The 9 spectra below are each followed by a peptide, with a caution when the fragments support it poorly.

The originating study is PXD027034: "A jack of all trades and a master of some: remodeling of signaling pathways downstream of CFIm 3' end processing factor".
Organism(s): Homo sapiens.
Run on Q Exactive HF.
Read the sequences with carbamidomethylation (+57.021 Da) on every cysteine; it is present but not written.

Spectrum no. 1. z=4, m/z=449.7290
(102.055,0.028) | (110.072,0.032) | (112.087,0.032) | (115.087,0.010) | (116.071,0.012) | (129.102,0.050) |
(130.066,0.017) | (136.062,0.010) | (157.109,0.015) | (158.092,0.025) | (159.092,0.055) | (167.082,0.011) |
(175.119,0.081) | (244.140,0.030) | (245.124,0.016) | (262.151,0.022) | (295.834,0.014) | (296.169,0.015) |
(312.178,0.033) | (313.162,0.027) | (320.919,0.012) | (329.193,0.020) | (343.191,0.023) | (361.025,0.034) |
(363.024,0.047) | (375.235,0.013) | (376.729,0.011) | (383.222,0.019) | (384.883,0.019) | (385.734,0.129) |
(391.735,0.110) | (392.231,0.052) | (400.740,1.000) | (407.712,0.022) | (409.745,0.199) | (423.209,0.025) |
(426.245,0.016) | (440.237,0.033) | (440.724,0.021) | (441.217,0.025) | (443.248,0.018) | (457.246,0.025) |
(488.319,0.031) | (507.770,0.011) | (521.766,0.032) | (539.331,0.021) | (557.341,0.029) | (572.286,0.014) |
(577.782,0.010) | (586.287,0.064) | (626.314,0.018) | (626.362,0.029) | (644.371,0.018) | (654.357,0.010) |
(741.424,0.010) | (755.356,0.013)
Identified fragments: no assignments
Possible peptides: unidentified

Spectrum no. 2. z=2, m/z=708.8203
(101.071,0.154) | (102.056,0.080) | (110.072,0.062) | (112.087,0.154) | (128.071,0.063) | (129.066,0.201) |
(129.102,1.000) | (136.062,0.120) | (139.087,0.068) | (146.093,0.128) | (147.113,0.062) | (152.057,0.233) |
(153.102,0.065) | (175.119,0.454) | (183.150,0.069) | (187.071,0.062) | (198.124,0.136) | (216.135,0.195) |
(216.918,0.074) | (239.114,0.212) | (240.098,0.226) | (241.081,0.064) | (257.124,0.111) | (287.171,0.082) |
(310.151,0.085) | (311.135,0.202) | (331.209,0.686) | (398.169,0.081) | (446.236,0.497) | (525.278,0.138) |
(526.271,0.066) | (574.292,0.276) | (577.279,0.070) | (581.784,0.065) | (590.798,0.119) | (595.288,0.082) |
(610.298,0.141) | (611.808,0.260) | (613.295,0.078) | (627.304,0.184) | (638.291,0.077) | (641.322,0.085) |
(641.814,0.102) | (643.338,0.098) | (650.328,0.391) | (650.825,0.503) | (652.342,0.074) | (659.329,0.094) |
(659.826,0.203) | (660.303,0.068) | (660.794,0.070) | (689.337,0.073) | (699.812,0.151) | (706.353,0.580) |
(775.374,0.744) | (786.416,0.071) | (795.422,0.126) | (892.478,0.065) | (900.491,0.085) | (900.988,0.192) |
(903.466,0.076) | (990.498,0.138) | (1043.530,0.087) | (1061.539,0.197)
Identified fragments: no assignments
Possible peptides: unidentified

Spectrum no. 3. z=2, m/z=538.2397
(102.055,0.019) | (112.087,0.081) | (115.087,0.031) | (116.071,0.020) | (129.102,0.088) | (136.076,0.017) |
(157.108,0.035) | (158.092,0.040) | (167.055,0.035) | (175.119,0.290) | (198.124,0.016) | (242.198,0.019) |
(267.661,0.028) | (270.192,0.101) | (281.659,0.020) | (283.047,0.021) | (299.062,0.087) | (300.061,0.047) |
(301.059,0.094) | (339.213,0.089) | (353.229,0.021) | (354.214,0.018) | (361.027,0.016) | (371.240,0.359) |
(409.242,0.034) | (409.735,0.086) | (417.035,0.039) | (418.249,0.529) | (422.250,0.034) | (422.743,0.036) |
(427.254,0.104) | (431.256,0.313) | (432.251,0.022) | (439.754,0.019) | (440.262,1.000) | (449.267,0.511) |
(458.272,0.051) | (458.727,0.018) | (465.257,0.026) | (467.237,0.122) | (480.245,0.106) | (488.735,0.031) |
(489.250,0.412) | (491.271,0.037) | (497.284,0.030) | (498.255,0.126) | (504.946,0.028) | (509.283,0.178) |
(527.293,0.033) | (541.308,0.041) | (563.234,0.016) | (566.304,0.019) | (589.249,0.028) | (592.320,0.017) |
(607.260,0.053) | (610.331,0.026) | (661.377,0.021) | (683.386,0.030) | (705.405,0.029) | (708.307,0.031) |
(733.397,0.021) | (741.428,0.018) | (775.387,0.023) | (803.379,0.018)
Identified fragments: y1 +R (175.119), y3 +PV (371.240), b2 +RL (270.192), y1-H2O (157.108), y1-NH3 (158.092), y3-H2O (353.229), y3-NH3 (354.214), y5-H3PO4 (541.308), y6-H3PO4 (708.307), b3-H3PO4 (339.213), b4-H3PO4 (440.262), b5-H3PO4 (607.260), b7-H3PO4 (803.379), a2 (242.198), prec-H3PO4++ (489.250), imm(R-NH3) (112.087)
Possible peptides:
1) RLS[Phospho]TS[Phospho]PVR, probability 80%
2) RLS[Phospho]T[Phospho]SPVR, probability 15%
These differ only in where the modification sits.

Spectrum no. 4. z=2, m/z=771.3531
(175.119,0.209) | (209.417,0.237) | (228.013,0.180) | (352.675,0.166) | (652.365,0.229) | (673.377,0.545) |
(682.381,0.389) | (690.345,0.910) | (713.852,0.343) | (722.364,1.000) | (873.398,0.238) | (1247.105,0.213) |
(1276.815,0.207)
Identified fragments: no assignments
Possible peptides: none found

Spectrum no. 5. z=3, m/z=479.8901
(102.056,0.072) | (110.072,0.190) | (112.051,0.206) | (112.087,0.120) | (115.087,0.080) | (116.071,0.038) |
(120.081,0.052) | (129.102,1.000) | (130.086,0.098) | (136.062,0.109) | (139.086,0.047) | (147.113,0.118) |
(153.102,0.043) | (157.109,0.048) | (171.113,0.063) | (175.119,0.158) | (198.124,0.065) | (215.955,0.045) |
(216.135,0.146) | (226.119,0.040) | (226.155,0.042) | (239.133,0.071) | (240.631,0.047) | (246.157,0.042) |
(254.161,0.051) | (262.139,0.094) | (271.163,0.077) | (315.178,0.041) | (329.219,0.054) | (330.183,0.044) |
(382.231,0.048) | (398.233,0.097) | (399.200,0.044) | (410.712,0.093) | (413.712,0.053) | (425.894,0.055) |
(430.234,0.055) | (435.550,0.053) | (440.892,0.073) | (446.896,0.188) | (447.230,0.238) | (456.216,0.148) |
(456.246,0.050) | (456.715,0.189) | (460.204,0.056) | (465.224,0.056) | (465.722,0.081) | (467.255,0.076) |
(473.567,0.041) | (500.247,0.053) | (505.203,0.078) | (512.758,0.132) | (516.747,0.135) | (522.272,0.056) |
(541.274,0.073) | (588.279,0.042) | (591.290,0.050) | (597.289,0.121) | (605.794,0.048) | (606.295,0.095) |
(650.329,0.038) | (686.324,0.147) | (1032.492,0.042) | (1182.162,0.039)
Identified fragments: y1 +K (147.113), y2 +D (262.139), y3 +H (399.200), y4 +T (500.247), y5 +W (686.324), y7++ +PK (456.246), b2 +KS (216.135), y1-H2O (129.102), y1-NH3 (130.086), y11-H3PO4++ (606.295), b2-H2O (198.124), b11-H3PO4++ (597.289), prec-H3PO4+++ (447.230), imm(H) (110.072)
Possible peptides:
1) KSGSS[Phospho]PKWTHDK, probability 80%
2) KSGS[Phospho]SPKWTHDK, probability 15%
These differ only in where the modification sits.

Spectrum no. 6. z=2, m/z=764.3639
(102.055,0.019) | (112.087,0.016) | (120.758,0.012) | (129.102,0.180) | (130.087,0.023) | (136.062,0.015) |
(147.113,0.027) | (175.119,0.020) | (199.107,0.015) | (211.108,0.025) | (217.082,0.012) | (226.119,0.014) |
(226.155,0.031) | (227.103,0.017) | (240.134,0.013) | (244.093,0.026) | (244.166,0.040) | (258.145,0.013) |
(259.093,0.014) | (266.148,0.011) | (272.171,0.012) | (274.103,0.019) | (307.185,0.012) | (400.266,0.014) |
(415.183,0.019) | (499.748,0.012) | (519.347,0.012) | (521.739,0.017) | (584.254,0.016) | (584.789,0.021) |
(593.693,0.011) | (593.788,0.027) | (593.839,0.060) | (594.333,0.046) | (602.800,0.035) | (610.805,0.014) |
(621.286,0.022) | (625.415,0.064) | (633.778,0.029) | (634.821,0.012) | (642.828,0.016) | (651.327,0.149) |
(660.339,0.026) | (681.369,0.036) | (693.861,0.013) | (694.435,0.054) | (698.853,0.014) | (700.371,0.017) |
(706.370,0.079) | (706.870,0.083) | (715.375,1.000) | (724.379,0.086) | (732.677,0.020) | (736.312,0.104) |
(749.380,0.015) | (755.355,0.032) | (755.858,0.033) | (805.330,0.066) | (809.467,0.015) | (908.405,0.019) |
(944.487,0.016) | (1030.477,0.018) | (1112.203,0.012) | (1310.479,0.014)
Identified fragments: no assignments
Possible peptides: none found

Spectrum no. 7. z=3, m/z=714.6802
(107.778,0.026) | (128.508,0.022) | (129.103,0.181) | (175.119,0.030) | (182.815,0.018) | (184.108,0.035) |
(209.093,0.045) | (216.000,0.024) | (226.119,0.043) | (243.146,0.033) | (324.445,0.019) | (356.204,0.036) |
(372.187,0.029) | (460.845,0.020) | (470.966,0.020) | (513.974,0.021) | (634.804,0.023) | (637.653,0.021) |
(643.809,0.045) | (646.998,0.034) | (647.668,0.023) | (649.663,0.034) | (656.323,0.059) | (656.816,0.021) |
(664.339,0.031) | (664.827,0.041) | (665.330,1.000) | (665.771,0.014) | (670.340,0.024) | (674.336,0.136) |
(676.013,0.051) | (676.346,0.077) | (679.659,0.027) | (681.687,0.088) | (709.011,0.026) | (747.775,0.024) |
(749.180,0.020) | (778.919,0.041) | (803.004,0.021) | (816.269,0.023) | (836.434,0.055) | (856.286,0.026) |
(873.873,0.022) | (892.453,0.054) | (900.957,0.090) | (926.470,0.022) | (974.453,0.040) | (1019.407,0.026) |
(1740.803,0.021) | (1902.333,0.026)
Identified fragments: no assignments
Possible peptides: unknown

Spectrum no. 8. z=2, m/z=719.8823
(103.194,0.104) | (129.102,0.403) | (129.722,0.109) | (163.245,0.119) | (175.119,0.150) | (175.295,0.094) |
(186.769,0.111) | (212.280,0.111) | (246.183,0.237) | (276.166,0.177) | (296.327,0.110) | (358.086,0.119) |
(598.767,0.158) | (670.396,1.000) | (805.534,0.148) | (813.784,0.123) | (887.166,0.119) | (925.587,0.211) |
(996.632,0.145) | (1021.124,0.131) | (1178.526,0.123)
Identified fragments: no assignments
Possible peptides: not identified

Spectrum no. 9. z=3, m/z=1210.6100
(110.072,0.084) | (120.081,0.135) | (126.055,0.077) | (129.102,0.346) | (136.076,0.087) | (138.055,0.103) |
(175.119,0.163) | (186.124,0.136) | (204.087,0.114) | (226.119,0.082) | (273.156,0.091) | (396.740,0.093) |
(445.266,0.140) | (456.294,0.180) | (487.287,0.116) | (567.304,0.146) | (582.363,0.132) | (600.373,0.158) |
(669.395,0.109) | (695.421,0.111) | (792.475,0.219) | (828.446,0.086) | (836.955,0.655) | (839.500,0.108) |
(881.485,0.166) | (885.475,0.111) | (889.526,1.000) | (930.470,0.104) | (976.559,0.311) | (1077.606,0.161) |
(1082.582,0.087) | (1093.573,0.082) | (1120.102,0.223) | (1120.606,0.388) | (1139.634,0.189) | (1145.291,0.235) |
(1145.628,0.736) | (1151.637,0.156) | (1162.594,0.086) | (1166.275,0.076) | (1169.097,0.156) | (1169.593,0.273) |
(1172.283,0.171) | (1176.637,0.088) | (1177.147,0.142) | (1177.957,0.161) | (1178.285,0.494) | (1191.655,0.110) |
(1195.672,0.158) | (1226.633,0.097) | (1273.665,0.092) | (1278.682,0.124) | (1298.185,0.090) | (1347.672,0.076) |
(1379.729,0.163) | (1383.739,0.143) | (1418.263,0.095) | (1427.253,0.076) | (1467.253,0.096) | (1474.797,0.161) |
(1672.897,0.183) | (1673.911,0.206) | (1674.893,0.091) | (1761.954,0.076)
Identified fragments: y1 +R (175.119), y4 +PLA (456.294), y7 +PAA (695.421), y8 +P (792.475), y8++ (396.740), y9 +P (889.526), y9++ (445.266), y10 +S (976.559), y11 +T (1077.606), y12 +N (1191.655), y13 +S (1278.682), y14 +T (1379.729), y17 +PPV (1672.897), y17++ (836.955), y22++ (1169.097), b5 (487.287), b6 +L (600.373), y17-NH3++ (828.446), y22-H3PO4++ (1120.102), y23-H3PO4++ (1176.637), y25-H3PO4++ (1298.185), b6-H2O (582.363), b7-H3PO4 (669.395), b9-H3PO4 (839.500), b11-H3PO4 (1082.582), b12-H3PO4 (1195.672), b17-H3PO4++ (930.470), prec-H3PO4+++ (1177.957), int GK (186.124), int SGK (273.156), imm(F) (120.081), y22-H3PO4++ M+1 (1120.606), y22++ M+1 (1169.593), y23-H3PO4++ M+1 (1177.147), prec-H3PO4+++ M+1 (1178.285), y17 M+1 (1673.911), y17 M+2 (1674.893)
Possible peptides:
1) LTSGKLS[Phospho]GINEIPRPFS[Phospho]PPVTSNTSPPPAAPLAR, probability 95%
Modifications: phosphorylation on S7 and phosphorylation on S17
Calculated mass: 3628.8056 Da
Explained intensity: 65%